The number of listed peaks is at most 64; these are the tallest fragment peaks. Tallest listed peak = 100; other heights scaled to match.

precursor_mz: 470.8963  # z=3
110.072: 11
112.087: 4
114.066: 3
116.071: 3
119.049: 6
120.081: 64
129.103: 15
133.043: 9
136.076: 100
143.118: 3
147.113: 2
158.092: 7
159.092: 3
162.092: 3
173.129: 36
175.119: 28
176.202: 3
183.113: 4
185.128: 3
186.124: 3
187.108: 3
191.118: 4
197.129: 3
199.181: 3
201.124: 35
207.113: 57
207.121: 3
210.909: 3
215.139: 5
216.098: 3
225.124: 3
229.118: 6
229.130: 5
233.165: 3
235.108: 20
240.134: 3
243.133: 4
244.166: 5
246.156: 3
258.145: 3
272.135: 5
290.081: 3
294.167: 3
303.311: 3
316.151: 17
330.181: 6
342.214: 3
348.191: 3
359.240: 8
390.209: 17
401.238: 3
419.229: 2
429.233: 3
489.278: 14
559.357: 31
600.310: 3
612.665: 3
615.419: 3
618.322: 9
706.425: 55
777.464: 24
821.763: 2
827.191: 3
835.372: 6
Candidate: SLDLFGC(+57.02)EVTNR (almost certain)
PTMs: carbamidomethylation on C7 | Elemental formula: C59H95N17O21S | Calculated monoisotopic mass: 1409.6609 Da | Error: +4.4 ppm | Share of listed intensity explained: 37% | Bond coverage: 8 of 11 | Source protein: Acidic leucine-rich nuclear phosphoprotein 32 family member B (Anp32b, Q9EST5) | Residues: 117-128 | Organism: Mus musculus | Residues whose order the peaks leave open: S1-L2, G6-C7, T10-N11
Identified fragments:
110.072: 11 ?
112.087: 4 Imm-R-17
114.066: 3 ?
116.071: 3 ?
119.049: 6 ?
120.081: 64 Imm-F
129.103: 15 ?
133.043: 9 Imm-C(cam)
136.076: 100 ?
143.118: 3 ?
147.113: 2 ?
158.092: 7 y1-17
159.092: 3 ?
162.092: 3 ?
173.129: 36 a2
175.119: 28 y1
176.202: 3 ?
183.113: 4 b2-18
185.128: 3 ?
186.124: 3 ?
187.108: 3 ?
191.118: 4 ?
197.129: 3 ?
199.181: 3 ?
201.124: 35 b2
207.113: 57 ?
207.121: 3 ?
210.909: 3 ?
215.139: 5 ?
216.098: 3 ?
225.124: 3 ?
229.118: 6 ?
229.130: 5 ?
233.165: 3 ?
235.108: 20 ?
240.134: 3 ?
243.133: 4 ?
244.166: 5 ?
246.156: 3 ?
258.145: 3 ?
272.135: 5 y2-17
290.081: 3 ?
294.167: 3 ?
303.311: 3 ?
316.151: 17 b3
330.181: 6 ?
342.214: 3 ?
348.191: 3 ?
359.240: 8 ?
390.209: 17 y3
401.238: 3 a4
419.229: 2 ?
429.233: 3 b4
489.278: 14 y4
559.357: 31 ?
600.310: 3 y5-18
612.665: 3 ?
615.419: 3 ?
618.322: 9 y5
706.425: 55 ?
777.464: 24 ?
821.763: 2 ?
827.191: 3 ?
835.372: 6 y7

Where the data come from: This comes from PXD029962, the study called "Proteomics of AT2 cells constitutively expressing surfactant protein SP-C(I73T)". The sample derives from Mus musculus. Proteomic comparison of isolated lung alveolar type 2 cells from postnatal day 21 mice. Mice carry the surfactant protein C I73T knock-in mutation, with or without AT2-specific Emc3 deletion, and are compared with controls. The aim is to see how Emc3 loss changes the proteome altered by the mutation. Conditions of this sample: strain: C57BL/6J; material: isolated lung alveolar type 2 cells; genotype: wild type (WT/CreERT). The enzyme used for digestion was trypsin. Acquisition details: instrument Q Exactive HF, fragmentation HCD.